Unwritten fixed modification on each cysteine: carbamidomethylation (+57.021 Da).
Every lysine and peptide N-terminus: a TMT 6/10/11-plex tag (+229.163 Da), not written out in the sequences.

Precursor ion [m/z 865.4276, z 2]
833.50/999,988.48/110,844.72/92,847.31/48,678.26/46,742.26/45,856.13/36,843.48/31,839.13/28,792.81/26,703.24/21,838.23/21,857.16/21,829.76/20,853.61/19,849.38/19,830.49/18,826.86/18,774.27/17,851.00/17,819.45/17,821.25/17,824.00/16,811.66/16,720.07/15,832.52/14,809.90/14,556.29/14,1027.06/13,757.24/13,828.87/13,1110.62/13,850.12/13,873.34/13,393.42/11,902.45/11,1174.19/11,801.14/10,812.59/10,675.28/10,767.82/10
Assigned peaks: 703.24 is b3 | 742.26 is y6 | 839.13 is y7-H2O | 988.48 is b6
Suggested sequence: YYFAVDTM(ox)YVGR, 90%
Modified residues: oxidation on M8
Chemical formula: C78[13C]4H117N16[15N]O22S
Monoisotopic mass: 1728.8384 Da
Matched intensity: 11%
Bonds covered: 2 of 11
Measured neutral mass: 1728.841 Da
Order not fixed by the main ion series: Y1-F3, A4-D6, T7-R12

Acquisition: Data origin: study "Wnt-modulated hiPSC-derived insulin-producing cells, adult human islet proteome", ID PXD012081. The sample comes from Homo sapiens. Sample conditions: run type: fraction series; material: hiPSC-derived pancreatic endocrine cells and adult pancreatic islets (mixed in TMT pool); extract: basic pH reversed-phase peptide fraction. Proteolysis: trypsin. These are CID spectra acquired on Orbitrap Fusion. Low-resolution MS/MS; allow 0.5 m/z on fragment masses.